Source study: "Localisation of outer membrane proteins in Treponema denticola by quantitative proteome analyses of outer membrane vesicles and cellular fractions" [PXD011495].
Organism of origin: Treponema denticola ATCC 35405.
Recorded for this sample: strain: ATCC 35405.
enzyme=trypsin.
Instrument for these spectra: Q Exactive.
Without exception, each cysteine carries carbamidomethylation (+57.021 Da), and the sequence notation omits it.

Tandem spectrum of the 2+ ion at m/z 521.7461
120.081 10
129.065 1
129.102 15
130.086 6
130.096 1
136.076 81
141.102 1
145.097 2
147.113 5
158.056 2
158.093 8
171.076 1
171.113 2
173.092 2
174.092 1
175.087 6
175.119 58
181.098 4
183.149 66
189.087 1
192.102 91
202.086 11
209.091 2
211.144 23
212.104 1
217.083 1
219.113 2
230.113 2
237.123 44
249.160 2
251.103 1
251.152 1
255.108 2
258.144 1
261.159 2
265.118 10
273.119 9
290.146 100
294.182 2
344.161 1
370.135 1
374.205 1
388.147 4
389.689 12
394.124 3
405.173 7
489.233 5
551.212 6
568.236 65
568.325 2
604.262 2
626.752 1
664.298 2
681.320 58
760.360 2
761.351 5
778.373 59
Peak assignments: 175.119: y(1) +R; 290.146: y(2) +D; 405.173: y(3) +D; 568.236: y(4) +Y; 681.320: y(5) +L; 778.373: y(6) +P; 389.689: y(6)^2; 265.118: b(2) +YT; 158.093: y(1)-17; 273.119: y(2)-17; 388.147: y(3)-17; 551.212: y(4)-17; 664.298: y(5)-17; 760.360: y(6)-18; 761.351: y(6)-17; 344.161: b(3)-18; 237.123: a(2); 183.149: internal PL-28; 211.144: internal PL; 374.205: internal PLY; 394.124: internal YDD; 489.233: internal PLYD; 604.262: internal PLYDD; 136.076: Y immonium
Possible peptides:
- YTPLYDDR: secure, 99%
Calculated mass: 1041.4767 Da | Explained intensity: 77% | Backbone bonds with an ion: 6 of 7 | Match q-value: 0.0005 | Organism: Treponema denticola | Measured neutral mass: 1041.478 Da | Order not shown by the fragments: Y1-T2